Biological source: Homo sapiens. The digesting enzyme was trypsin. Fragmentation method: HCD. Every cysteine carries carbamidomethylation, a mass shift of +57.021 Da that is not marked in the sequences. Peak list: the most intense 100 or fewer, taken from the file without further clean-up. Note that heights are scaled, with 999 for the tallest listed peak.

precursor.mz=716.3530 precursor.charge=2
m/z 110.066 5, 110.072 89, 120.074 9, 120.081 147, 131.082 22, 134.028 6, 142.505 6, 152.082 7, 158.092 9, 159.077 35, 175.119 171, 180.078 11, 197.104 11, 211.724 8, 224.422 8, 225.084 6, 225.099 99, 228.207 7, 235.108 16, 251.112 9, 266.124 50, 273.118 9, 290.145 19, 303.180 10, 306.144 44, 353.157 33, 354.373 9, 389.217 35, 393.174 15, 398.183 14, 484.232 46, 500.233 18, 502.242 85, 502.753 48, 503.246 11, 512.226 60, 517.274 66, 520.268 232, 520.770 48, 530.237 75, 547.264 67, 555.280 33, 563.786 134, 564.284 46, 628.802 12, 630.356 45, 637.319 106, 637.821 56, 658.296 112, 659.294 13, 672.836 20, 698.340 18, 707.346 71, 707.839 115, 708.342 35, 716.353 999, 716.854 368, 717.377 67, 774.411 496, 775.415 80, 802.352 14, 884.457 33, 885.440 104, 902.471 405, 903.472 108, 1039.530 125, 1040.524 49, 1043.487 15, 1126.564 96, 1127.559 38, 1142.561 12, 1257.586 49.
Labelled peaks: 175.12 = y(1); 290.15 = y(2); 389.22 = y(3); 517.27 = y(4); 630.36 = y(5); 774.41 = y(7); 902.47 = y(8); 1039.53 = y(9); 520.27 = y(9)^2; 1126.56 = y(10); 563.79 = y(10)^2; 637.32 = y(11)^2; 672.84 = y(12)^2; 159.08 = b(2); 306.14 = b(3); 393.17 = b(4); 530.24 = b(5); 658.30 = b(6); 802.35 = b(8); 1043.49 = b(10); 1142.56 = b(11); 1257.59 = b(12); 158.09 = y(1)-17; 273.12 = y(2)-17; 884.46 = y(8)-18; 885.44 = y(8)-17; 628.80 = y(11)-17^2; 512.23 = b(5)-18; 131.08 = a(2); 502.24 = a(5); 707.35 = prec-18^2; 707.84 = prec-17^2; 716.35 = prec^2; 197.10 = SH-28 internal; 225.10 = SH internal; 235.11 = FS internal; 266.12 = HQ internal; 353.16 = SHQ internal; 110.07 = imm H; 120.08 = imm F; 503.25 = a(5) 13C; 520.77 = y(9)^2 13C; 564.28 = y(10)^2 13C; 637.82 = y(11)^2 13C; 659.29 = b(6) 13C; 708.34 = prec-17^2 13C; 716.85 = prec^2 13C; 775.42 = y(7) 13C; 903.47 = y(8) 13C; 1040.52 = y(9) 13C; 1127.56 = y(10) 13C
Best hit: SAFSHQGSIQVDR
How sure: confident, 99%
Molecular formula: C60H94N20O21
Calculated monoisotopic mass: 1430.6902 Da
Share of listed intensity explained: 93%
Backbone bonds with an ion: 11 of 12
Protein's organism: Homo sapiens